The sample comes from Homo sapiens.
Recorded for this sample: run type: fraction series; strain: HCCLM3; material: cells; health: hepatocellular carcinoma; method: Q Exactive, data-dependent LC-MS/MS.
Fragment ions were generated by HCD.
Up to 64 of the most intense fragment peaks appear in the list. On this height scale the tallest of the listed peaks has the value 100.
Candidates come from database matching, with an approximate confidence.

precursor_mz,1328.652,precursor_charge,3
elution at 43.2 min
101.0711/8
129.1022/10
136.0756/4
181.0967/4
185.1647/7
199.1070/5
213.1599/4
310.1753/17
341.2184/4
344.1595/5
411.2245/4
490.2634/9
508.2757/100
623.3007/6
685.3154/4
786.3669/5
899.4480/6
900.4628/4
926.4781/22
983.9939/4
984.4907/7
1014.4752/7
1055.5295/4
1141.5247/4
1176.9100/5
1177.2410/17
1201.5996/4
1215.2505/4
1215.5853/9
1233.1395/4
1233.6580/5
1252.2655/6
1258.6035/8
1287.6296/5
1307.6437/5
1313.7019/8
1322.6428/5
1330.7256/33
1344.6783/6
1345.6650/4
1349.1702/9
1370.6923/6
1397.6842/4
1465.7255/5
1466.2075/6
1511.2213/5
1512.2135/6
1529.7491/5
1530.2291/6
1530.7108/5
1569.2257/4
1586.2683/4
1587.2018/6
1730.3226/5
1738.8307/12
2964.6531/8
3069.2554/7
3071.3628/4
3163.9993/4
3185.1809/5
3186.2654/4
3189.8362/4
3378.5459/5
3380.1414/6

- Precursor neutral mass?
  Multiplying (m/z − 1.00728) by 3 gives a neutral mass of 3982.934 Da.

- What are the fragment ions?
  310.18 is y2 | 411.22 is y3 | 508.28 is y4 | 623.30 is y5 | 786.37 is y6 | 899.45 is y7 | 1014.48 is y8 | 1370.69 is y11 | 983.99 is y16^2+ | 1349.17 is y22^2+ | 1529.75 is y25^2+ | 1586.27 is y26^2+ | 1215.25 is y31^3+ | 213.16 is b2 | 341.22 is b3 | 685.32 is b7 | 926.48 is b9 | 1055.53 is b10 | 1287.63 is b12 | 1201.60 is b21^2+ | 1307.64 is b23^2+ | 129.10 is y1-H2O | 490.26 is y4-H2O | 1730.32 is b30-NH3^2+ | 185.16 is a2 | 1322.64 is p-H2O^3+ | 181.10 is PT-H2O internal | 199.11 is PT internal | 101.07 is immonium Q | 136.08 is immonium Y | 984.49 is y16^2+ iso1 | 1215.59 is y31^3+ iso1

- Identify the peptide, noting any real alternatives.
  VLQN[Deamidated]GGDKLETMPLYLEDDIRPDIKDDIYDPTYK, 98%